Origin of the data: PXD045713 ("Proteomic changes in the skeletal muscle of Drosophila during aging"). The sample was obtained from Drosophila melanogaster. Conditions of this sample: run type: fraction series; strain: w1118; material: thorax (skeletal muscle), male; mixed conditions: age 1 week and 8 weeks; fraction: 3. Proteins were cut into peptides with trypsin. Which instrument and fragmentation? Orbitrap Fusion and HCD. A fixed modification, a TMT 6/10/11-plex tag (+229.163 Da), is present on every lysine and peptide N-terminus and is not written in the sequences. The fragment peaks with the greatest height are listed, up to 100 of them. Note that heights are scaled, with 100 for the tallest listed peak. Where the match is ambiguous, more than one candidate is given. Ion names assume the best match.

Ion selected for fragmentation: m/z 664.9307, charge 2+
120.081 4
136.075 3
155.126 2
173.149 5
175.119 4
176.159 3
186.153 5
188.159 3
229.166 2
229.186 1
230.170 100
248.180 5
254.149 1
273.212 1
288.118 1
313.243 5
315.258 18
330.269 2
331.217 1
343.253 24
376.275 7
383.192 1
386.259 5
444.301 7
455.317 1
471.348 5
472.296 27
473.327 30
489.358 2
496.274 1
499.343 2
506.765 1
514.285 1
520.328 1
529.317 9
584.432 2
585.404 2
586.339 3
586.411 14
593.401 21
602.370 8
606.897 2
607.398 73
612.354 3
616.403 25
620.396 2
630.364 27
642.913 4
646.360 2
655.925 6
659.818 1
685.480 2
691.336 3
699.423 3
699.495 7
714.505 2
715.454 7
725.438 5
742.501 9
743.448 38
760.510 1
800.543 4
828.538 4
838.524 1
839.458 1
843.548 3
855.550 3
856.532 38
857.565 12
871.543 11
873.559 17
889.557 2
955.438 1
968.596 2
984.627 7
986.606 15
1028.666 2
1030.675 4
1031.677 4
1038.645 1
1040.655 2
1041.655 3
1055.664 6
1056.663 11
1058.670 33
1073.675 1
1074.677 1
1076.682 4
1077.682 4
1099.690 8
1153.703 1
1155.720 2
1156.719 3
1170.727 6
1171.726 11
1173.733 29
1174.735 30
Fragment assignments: 230.170: intact tag, 743.448: b5, 856.532: b6, 473.327: y2, 472.296: b2, 630.364: b4, 343.253: b1, 315.258: a1, 986.606: y7, 586.411: y3, 857.565: y6, 529.317: b3, 602.370: a4, 715.454: a5, 444.301: a2, 699.495: y4, 376.275: y1, 655.925: precursor-H2O 2+, 725.438: b5-H2O, 800.543: y5, 828.538: a6, 612.354: b4-H2O, 968.596: y7-H2O, 838.524: b6-H2O, 288.118: int. EGT, 455.317: y2-H2O
First choice: LEGTLLPK
Confidence: 70%
Also possible: something unlisted, probability 30%
Measured neutral mass: 1327.847 Da